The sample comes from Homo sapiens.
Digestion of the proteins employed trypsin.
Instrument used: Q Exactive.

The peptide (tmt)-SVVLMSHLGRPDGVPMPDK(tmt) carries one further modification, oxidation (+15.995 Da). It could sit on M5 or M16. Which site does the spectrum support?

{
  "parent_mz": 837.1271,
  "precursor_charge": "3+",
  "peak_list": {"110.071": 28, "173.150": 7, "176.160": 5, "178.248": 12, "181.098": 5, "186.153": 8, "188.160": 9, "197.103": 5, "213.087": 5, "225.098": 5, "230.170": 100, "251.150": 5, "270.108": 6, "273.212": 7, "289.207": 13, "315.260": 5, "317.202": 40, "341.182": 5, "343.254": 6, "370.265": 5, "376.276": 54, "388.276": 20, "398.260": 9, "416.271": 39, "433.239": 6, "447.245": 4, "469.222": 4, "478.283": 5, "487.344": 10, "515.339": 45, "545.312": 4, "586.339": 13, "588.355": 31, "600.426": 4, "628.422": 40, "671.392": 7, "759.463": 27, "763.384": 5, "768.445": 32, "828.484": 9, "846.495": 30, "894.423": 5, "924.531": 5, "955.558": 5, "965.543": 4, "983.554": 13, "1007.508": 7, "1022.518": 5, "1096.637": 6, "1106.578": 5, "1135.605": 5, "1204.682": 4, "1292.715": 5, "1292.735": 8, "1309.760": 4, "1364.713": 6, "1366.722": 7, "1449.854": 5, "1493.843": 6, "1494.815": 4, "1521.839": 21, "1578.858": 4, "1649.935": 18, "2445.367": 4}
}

Evidence: b5 at 759.463, b6 at 846.495 and b12 at 1521.839. Fits M16. Does not fit M5. The modified site is M16, giving (tmt)-SVVLMSHLGRPDGVPM(ox)PDK(tmt).

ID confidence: 0.99
Peak annotations:
m/z 230.17: intact tag
m/z 376.28: y1
m/z 515.34: b3
m/z 317.20: b1
m/z 628.42: b4
m/z 416.27: b2
m/z 768.45: y5-CH4SO
m/z 588.36: y3
m/z 846.50: b6
m/z 110.07: H immonium
m/z 759.46: b5
m/z 1521.84: b12
m/z 388.28: a2
m/z 289.21: a1
m/z 983.55: b7
m/z 487.34: a3
m/z 828.48: b6-H2O
m/z 398.26: b2-H2O
m/z 1292.74: b10-NH3
m/z 671.39: y4-CH4SO
m/z 1493.84: a12
m/z 270.11: internal-PDG
m/z 1096.64: b8
m/z 924.53: y7-CH4SO
m/z 225.10: internal-SH
m/z 1292.72: y10-CH4SO
m/z 955.56: a7
m/z 213.09: internal-PD
m/z 197.10: internal-SH-CO
m/z 251.15: internal-HL
m/z 469.22: internal-LMSH
m/z 1578.86: b13
m/z 1309.76: b10
m/z 600.43: a4
m/z 965.54: b7-H2O